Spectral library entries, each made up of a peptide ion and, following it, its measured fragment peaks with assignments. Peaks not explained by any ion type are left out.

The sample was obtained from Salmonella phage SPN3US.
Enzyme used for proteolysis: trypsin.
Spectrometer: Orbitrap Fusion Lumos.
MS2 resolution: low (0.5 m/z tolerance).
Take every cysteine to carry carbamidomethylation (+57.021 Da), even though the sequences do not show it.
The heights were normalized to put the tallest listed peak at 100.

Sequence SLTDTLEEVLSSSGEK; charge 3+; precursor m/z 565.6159
129.09  19 y1-H2O; 147.08  16 y1; 173.20  52 a2; 201.14  26 b2; 259.08  13 y2-NH3; 333.21  10 y3; 354.23  12 y7(2+); 417.27  9 b4
420.22  13 y4; 500.18  13 b5-H2O; 507.34  29 y5; 518.19  13 b5; 594.22  100 y6; 595.29  15 y6 isotope; 603.32  9 a6; 629.34  10 b12-H2O(2+)
689.35  14 y7-H2O; 707.29  79 y7; 708.33  9 y7 isotope; 742.34  14 b7-H2O; 760.41  9 b7; 806.41  14 y8; 871.38  12 b8-H2O; 889.36  14 b8
935.49  9 y9; 1064.46  11 y10
Confidence: 0.99

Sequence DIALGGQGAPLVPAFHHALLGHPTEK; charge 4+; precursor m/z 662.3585
110.10  14 H immonium; 120.11  26 F immonium; 147.19  12 y1; 201.21  100 a2; 211.19  37 b2-H2O; 229.19  53 b2; 300.15  62 b3; 413.26  11 b4
474.24  38 y4; 519.17  30 y14(3+); 620.54  10 y11(2+); 712.34  11 b8; 729.46  13 y13(2+); 763.44  12 y7-H2O; 777.90  89 y14(2+); 781.41  11 y7
827.55  41 y15(2+); 932.41  46 y17(2+); 965.52  13 y9; 996.96  10 y19(2+)
Confidence: 0.99

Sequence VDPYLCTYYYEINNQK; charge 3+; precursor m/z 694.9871
136.10  100 Y immonium; 147.01  8 y1; 187.09  10 a2; 215.10  11 b2; 372.11  4 y3-NH3; 389.23  9 y3; 475.21  6 b4; 503.22  17 y4
588.27  8 b5 or b9(2+); 616.22  23 y5; 727.34  4 y6-H2O; 745.28  22 y6; 746.31  9 y6 isotope; 891.35  7 y7-NH3; 908.42  21 y7; 909.43  12 y7 isotope
1071.48  10 y8; 1072.40  6 y8 isotope
Confidence: 0.98